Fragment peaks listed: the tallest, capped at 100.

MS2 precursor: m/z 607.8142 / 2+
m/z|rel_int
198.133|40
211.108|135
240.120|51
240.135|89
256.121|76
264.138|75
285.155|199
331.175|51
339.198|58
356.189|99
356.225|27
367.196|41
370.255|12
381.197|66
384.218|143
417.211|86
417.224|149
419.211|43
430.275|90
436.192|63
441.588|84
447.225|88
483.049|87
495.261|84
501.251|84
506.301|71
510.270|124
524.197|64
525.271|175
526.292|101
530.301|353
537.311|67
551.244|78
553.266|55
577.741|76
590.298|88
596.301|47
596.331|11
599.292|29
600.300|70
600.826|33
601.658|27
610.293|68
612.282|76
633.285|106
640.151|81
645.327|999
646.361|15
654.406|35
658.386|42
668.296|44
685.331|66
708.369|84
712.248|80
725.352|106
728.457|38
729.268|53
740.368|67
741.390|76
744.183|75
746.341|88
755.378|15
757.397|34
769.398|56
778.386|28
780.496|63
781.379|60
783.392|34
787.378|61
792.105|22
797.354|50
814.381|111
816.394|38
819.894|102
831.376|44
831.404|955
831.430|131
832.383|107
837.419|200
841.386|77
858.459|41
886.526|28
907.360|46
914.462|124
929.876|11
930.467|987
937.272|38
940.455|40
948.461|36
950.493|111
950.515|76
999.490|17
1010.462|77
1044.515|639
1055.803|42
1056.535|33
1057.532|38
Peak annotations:
  417.224 y4
  530.301 y5
  645.327 y6
  831.404 y7
  930.467 y8
  1044.515 y9
  285.155 b2
  384.218 b3
  685.331 b5
  814.381 y7-NH3
  367.196 b3-NH3
  553.266 b4-NH3
  668.296 b5-NH3
  781.379 b6-NH3
  837.419 b7-H2O
  356.225 a3
  599.292 parent-NH3^2
  356.189 int IGGQ
Best hit: [Carbamidomethyl]-LNVWDIGGQR (0.65)
Observed mass: 1213.614 Da

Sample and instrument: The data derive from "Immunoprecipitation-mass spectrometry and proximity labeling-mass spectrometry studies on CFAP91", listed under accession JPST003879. The material is from Mus musculus. The sample: method: nanoLC-MS/MS, timsTOF Pro. Proteolysis: trypsin.